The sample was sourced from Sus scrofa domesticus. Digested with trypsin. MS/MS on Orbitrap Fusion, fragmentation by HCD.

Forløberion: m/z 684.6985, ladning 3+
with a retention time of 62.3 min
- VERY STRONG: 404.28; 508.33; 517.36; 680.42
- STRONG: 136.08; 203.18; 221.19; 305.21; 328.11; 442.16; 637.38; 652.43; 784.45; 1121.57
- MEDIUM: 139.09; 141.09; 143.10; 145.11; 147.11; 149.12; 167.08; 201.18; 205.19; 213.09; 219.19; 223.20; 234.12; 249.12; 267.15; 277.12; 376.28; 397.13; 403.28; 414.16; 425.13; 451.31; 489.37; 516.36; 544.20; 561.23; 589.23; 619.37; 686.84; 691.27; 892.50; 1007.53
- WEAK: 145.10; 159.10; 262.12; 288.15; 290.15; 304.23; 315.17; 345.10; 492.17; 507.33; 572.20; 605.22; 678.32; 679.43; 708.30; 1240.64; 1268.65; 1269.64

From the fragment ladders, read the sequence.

The precursor is at m/z 684.6985, its charge is 3+, and its neutral mass is 2051.074 Da.

From the C-terminus, the y series, with water plus one proton (19.018) as its origin:
y1 451.31: +432.29 = K(+304.21)
y2 508.33: +57.02 = G
y3 637.38: +129.05 = E
y4 784.45: +147.07 = F
Subtract the last y ion from the whole peptide (MH+): 1267.63 = a gap (residues unknown)

Starting from a proton (1.007), the b series reads from the N-terminus:
b1 404.28: +403.27 = V with the terminal +304.21
b2 517.36: +113.08 = L/I
b3 680.42: +163.06 = Y
b5 892.50: +212.08 = a mass that would fit D + P
b6 1007.53: +115.03 = D
b7 1121.57: +114.04 = N
b8 1268.65: +147.08 = F

Together the steps give (itraq8)-VLY<212.08>DNFFEGK(itraq8), with each open stretch written as its mass. Each L may be isoleucine.

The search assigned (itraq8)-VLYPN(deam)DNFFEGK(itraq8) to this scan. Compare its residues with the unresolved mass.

- PN(deam): calculated 212.080, observed 212.08
Peptide mass: 2051.083 Da (calculated).

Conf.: 98%
What each peak is: immonium Y (136.08); PN(deam) internal (213.09); NF-CO internal (234.12); FE-CO internal (249.12); NF internal (262.12); FE internal (277.12); PN(deam)D internal (328.11); N(deam)DN internal (345.10); a1 (376.28); b1 (404.28); PN(deam)DN internal (442.16); y1 (451.31); a2 (489.37); y2 (508.33); b2 (517.36); PN(deam)DNF internal (589.23); y3-H2O (619.37); y3 (637.38); a3 (652.43); y9-NH3²⁺ (678.32); b3 (680.42); y9²⁺ (686.84); y4 (784.45); b5 (892.50); b6 (1007.53); b7 (1121.57); a8 (1240.64); b8 (1268.65); b8 iso1 (1269.64)